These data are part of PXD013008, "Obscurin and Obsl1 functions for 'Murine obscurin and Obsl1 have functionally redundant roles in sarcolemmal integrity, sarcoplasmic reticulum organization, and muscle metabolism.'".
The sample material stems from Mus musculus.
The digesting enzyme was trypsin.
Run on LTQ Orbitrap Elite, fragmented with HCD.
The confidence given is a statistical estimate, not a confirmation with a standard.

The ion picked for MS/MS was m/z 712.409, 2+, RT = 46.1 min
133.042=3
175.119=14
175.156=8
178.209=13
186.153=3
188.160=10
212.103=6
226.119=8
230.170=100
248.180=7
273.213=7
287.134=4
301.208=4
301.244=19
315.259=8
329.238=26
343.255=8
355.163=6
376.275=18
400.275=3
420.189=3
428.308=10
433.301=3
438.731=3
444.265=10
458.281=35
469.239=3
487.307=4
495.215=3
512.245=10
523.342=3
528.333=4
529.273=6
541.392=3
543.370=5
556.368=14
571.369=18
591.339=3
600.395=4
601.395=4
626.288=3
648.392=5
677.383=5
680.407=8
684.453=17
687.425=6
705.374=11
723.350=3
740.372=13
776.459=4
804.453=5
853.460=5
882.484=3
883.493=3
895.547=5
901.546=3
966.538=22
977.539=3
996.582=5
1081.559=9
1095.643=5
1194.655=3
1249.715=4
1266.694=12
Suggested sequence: (tmt)-IDIIPNPQER (high)
PTMs: a TMT 6/10/11-plex tag on the N-terminus
Formula: C60[13C]4H107N16[15N]O19
Theoretical neutral mass: 1422.8034 Da
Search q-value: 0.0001
From protein: Heat shock protein HSP 90-beta (Hsp90ab1, P11499)
Neutral mass: 1422.803 Da
Residues whose order the peaks leave open: P5-N6, P7-E9
Ion assignments:
133.042=3 <?>
175.119=14 <y1>
175.156=8 <?>
178.209=13 <?>
186.153=3 <?>
188.160=10 <?>
212.103=6 <?>
226.119=8 <?>
230.170=100 <intact tag>
248.180=7 <?>
273.213=7 <?>
287.134=4 <y2-NH3>
301.208=4 <?>
301.244=19 <?>
315.259=8 <a1>
329.238=26 <?>
343.255=8 <b1>
355.163=6 <int(PQE)>
376.275=18 <?>
400.275=3 <?>
420.189=3 <?>
428.308=10 <?>
433.301=3 <?>
438.731=3 <?>
444.265=10 <?>
458.281=35 <b2>
469.239=3 <?>
487.307=4 <?>
495.215=3 <?>
512.245=10 <y4-NH3>
523.342=3 <?>
528.333=4 <?>
529.273=6 <y4>
541.392=3 <?>
543.370=5 <a3>
556.368=14 <?>
571.369=18 <b3>
591.339=3 <?>
600.395=4 <?>
601.395=4 <?>
626.288=3 <y5-NH3>
648.392=5 <?>
677.383=5 <?>
680.407=8 <?>
684.453=17 <b4>
687.425=6 <?>
705.374=11 <?>
723.350=3 <y6-NH3>
740.372=13 <y6>
776.459=4 <?>
804.453=5 <?>
853.460=5 <y7>
882.484=3 <?>
883.493=3 <?>
895.547=5 <b6>
901.546=3 <?>
966.538=22 <y8>
977.539=3 <?>
996.582=5 <?>
1081.559=9 <y9>
1095.643=5 <?>
1194.655=3 <?>
1249.715=4 <b9>
1266.694=12 <?>